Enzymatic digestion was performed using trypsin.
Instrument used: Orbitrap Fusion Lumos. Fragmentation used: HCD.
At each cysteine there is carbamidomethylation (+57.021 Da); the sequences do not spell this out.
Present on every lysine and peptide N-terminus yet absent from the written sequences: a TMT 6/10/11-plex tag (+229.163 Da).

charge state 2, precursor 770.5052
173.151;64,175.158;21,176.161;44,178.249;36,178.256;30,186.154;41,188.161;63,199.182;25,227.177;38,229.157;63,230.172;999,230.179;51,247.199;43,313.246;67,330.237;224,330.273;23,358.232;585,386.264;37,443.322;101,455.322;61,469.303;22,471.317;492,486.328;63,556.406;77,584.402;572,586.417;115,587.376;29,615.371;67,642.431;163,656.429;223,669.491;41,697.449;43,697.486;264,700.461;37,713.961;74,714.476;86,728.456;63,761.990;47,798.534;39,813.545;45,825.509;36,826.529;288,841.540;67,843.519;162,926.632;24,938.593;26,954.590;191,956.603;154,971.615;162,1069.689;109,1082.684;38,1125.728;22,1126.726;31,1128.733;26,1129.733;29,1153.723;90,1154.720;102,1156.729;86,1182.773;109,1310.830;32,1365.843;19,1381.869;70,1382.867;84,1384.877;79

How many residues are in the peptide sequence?
Residues: 9.

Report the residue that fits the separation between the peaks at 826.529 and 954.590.
Gap: 128.061 | Match: glutamine (Q) | Residue mass: 128.059

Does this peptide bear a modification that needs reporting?
Modifications to report: none.

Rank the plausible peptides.
#1 QLLIEQKPL (0.99)

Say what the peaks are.
229.157 = y2; 586.417 = y3; 714.476 = y4; 843.519 = y5; 956.603 = y6; 1069.689 = y7; 1182.773 = y8; 358.232 = b1; 471.317 = b2; 584.402 = b3; 697.486 = b4; 826.529 = b5; 954.590 = b6; 656.429 = b7^2+; 697.449 = y4-NH3; 825.509 = y5-H2O; 938.593 = y6-H2O; 330.237 = a1; 443.322 = a2; 556.406 = a3; 669.491 = a4; 798.534 = a5; 761.990 = prec-NH3^2+; 199.182 = LL-CO internal; 227.177 = LL internal; 455.322 = KP internal; 469.303 = LLIE internal; 486.328 = QK internal; 615.371 = EQK internal; 728.456 = IEQK internal; 230.172 = cleaved tag

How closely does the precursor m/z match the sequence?
Using the theoretical m/z of 770.4974, one obtains an error of +10.2 ppm.

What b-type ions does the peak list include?
b1, b2, b3, b4, b5, b6 and b7.

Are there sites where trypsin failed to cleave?
Missed cleavages: none.

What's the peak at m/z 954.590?
It is b6 at m/z 954.590: the first 6 residues (QLLIEQ), charge 1+.